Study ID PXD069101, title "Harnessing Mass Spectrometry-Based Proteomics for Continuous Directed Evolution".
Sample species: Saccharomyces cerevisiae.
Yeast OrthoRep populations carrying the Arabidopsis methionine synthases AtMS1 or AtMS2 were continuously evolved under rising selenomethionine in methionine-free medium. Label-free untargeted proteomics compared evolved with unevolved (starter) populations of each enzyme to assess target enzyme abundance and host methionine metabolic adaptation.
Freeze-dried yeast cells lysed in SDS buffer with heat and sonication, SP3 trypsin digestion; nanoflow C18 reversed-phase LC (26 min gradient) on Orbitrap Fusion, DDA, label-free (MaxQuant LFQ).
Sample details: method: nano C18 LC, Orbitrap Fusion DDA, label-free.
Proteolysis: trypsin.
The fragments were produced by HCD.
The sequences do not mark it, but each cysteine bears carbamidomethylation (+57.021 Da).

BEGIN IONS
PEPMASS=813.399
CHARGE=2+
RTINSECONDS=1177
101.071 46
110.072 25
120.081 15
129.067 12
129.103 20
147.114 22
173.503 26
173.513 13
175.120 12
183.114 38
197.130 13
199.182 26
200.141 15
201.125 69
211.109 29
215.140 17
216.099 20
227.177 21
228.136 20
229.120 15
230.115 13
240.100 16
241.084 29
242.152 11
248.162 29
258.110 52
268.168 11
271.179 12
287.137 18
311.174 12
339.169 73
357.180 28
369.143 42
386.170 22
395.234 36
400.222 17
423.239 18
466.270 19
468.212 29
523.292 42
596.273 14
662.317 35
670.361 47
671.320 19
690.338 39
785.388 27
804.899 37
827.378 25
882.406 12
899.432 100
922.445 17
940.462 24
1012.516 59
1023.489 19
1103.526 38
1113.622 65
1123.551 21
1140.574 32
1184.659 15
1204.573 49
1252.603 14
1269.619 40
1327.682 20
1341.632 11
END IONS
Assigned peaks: y1 = 147.114 | y2 = 248.162 | y3 = 395.234 | y4 = 466.270 | y5 = 523.292 | y6 = 670.361 | y7 = 785.388 | y8 = 899.432 | y9 = 1012.516 | y10 = 1140.574 | y11 = 1269.619 | b2 = 229.120 | b3 = 357.180 | y1-H2O = 129.103 | y8-NH3 = 882.406 | y10-NH3 = 1123.551 | y11-NH3 = 1252.603 | y12-H2O++ = 690.338 | b2-H2O = 211.109 | b3-H2O = 339.169 | b4-H2O = 468.212 | b5-H2O = 596.273 | a2 = 201.125 | int. GA = 129.067 | int. VQ-CO = 200.141 | int. VQ = 228.136 | int. QE-CO = 230.115 | int. QE-H2O = 240.100 | int. QI = 242.152 | int. QE = 258.110 | int. QEQ = 386.170 | Q immonium = 101.071 | F immonium = 120.081
Call: EVQEQINDFGAFTK
P(correct): 99%
Alternative assignments: none
PTMs: none | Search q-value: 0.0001 | Source protein: Nucleolar protein 56 (NOP56, Q12460) | Protein's organism: Saccharomyces cerevisiae | Measured neutral mass: 1624.783 Da
Another precursor seems to contribute: ATIHTYLATSDMFR, 2+, precursor 813.91. Ions: y1 = 175.120 | b4 = 423.239 | y7 = 827.378 | y8 = 940.462 | y9 = 1103.526 | y10 = 1204.573 | y11 = 1341.632